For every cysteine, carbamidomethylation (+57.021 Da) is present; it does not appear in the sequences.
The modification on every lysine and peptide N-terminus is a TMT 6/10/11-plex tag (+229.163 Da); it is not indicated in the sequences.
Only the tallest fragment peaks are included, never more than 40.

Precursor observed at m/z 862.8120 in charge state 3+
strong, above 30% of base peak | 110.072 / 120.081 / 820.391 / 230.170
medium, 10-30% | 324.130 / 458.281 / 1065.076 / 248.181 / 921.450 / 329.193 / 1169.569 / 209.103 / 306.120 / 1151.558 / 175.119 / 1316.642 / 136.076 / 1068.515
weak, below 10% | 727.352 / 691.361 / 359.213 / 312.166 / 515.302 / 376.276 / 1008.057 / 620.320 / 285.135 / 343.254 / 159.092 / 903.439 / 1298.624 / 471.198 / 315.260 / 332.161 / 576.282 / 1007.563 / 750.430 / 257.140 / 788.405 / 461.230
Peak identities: y1 (175.119), y3 (329.193), y8 (788.405), y20++ (1065.076), b1 (343.254), b2 (458.281), b3 (515.302), b12++ (750.430), b17++ (1007.563), y3-NH3 (312.166), a1 (315.260), imm W (159.092), whole tag (230.170), b17++ iso1 (1008.057)
Interpretation: IDGPPPRPQLQALWSGAMIPGR
Match probability: 0.90
Formula: C114[13C]4H189N32[15N]O30S
Error: +1.5 ppm
Matched intensity: 29%
Bonds covered: 8 of 21
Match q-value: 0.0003
Observed mass: 2585.414 Da
Residues whose order the peaks leave open: P4-A12, L13-W14, S15-A17, M18-I19, P20-G21

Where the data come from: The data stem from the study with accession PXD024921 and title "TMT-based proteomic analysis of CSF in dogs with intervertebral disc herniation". The sample was prepared from Canis lupus familiaris. Experimental condition: material: cerebrospinal fluid; multiplexed groups: intervertebral disc herniation and healthy control, with pooled internal standard. Digest: trypsin. Spectra from Q Exactive Plus.